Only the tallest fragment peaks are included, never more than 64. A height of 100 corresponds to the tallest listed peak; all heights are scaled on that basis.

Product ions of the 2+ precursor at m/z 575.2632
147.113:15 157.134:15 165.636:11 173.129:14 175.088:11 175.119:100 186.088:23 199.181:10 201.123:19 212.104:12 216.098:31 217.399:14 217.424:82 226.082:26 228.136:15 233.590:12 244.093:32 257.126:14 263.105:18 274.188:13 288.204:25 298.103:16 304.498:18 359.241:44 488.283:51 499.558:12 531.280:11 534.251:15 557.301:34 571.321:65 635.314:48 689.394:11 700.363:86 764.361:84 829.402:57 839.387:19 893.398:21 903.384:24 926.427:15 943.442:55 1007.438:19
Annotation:
175.119,y1
288.204,y2
359.241,y3
488.283,y4
635.314,y5
764.361,y6
893.398,y7
1007.438,y8
257.126,b3
571.321,y5-CH4SO
700.363,y6-CH4SO
829.402,y7-CH4SO
Putative peptide: AANEEM[Oxidation]EALR
Match confidence: confident
Modified residues: oxidation on M6
Share of listed intensity explained: 50%
Bonds covered: 8 of 9
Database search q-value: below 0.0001
Source protein: Disks large homolog 5 (DLG5, Q8TDM6)
Protein positions: 469-478
Organism: Homo sapiens
Measured neutral mass: 1148.512 Da

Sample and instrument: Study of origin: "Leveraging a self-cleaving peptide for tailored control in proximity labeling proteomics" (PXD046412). The biological material was derived from Homo sapiens. Conditions of this sample: material: cells; extract: streptavidin pull-down of biotinylated proteins. Proteins were digested with trypsin. The mass spectrometer used for acquisition was Q Exactive HF. Processing: isotope clusters collapsed and converted to charge 1; other peaks left as measured.